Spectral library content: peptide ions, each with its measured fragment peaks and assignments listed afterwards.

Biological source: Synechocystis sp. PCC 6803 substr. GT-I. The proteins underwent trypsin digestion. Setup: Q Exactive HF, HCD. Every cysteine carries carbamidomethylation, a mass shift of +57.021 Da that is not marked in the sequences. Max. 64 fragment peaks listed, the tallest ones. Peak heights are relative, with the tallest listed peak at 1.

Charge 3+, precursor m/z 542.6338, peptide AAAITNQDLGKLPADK
650.350/1.00 <y12++>
143.082/0.91 <b2>
115.087/0.89 <a2>
430.229/0.73 <y4>
120.081/0.52
157.134/0.51 <int AI-CO>
214.119/0.49 <b3>
708.349/0.47
706.890/0.37 <y13++>
129.103/0.35 <y1-H2O>
956.542/0.34 <y9>
136.076/0.33
147.113/0.20 <y1>
169.097/0.18 <int PA>
642.339/0.16 <y12-NH3++ M+1>
216.098/0.16 <int TN>
528.569/0.15
173.129/0.14
742.411/0.14 <y14++>
841.515/0.14 <y8>
185.128/0.14 <int AI>
699.299/0.14
175.119/0.13
303.055/0.13
130.087/0.12 <y1-NH3>
215.140/0.12 <int IT>
475.863/0.12
870.463/0.11
187.145/0.11 <int IT-CO>
186.123/0.11 <a3>
599.826/0.11 <y11++>
299.208/0.11 <int LGK>
641.838/0.11 <y12-NH3++>
733.397/0.11 <y14-H2O++>
758.381/0.10
133.086/0.10
190.602/0.10
603.323/0.10
750.373/0.10
130.061/0.09
433.491/0.09
185.494/0.09
134.038/0.08
134.204/0.08
Probability: 0.99